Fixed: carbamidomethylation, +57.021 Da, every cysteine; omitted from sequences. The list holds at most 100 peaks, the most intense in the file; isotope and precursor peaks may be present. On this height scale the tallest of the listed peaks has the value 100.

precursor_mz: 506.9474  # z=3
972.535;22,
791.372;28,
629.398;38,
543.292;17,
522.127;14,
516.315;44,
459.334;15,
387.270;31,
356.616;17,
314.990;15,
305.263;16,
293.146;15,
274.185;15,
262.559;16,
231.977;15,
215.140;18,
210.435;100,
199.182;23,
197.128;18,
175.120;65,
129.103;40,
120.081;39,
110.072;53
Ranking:
* VPNHVDEVLEIVR (99%)
Molecular formula: C67H111N19O21; Calculated monoisotopic mass: 1517.8202 Da; Precursor mass error: +0.1 ppm; Cleavages seen: 8 of 12; Protein match: thioredoxin-dependent peroxiredoxin (H16_A2269, Q0K9F5)
Explained peaks:
imm H	110.072
y1	175.120
b2	197.128
y2	274.185
y3	387.270
y4	516.315
y5	629.398
b7	791.372
y8	972.535

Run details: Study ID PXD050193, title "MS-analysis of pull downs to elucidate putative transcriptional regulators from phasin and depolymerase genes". The sample derives from Cupriavidus necator H16. Sample details: strain: Re2058/pCB113 (derived from H16); material: promoter pull-down eluate from crude protein extract; medium: mineral salts medium with canola oil and urea; treatment: promoter DNA pull-down. Peptides were generated by digestion with trypsin. Acquired on Q Exactive HF. Where isotope peaks gave a fragment's charge, it was converted to its singly charged m/z.